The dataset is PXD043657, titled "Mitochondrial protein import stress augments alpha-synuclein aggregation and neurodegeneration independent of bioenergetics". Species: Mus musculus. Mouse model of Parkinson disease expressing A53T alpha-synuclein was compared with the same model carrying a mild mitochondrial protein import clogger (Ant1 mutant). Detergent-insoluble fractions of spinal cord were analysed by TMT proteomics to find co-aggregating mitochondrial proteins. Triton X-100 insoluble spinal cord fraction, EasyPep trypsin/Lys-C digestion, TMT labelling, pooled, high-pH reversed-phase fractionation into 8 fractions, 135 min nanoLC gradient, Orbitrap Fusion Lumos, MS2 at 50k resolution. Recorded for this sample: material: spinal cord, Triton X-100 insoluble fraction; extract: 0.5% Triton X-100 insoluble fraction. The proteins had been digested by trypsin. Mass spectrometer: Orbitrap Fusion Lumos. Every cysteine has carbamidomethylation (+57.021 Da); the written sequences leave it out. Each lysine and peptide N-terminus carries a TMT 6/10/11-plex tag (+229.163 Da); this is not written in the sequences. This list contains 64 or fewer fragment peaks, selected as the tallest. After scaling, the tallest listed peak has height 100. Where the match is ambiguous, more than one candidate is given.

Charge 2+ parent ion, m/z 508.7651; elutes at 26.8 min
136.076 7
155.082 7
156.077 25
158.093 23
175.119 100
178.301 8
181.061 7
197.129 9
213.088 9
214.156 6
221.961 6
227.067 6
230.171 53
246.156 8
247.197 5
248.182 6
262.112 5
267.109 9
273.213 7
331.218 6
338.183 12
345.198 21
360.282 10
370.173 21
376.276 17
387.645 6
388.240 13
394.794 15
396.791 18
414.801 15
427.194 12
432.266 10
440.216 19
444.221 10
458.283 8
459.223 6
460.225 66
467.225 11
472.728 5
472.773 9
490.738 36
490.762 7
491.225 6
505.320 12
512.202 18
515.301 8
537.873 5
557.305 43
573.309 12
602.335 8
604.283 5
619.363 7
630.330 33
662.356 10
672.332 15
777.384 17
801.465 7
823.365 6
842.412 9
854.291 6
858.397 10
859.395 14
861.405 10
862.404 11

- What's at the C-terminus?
  Arginine (R).

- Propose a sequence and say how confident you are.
  DDLGPDR
How sure: confident

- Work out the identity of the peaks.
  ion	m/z
y1-NH3	158.093
y1	175.119
cleaved tag	230.171
b1	345.198
y3-NH3	370.173
y4-NH3	427.194
y4	444.221
b2	460.225
y5	557.305
b3	573.309
a4	602.335
b4	630.330
y6	672.332
b6	842.412

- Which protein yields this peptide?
  GTPase-activating protein and VPS9 domain-containing protein 1 (Gapvd1, Q6PAR5), residues 1002 to 1008.

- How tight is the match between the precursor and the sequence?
  m/z calculated: 508.7641. Resulting error: +1.9 ppm.

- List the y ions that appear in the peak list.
  y1, y4, y5 and y6.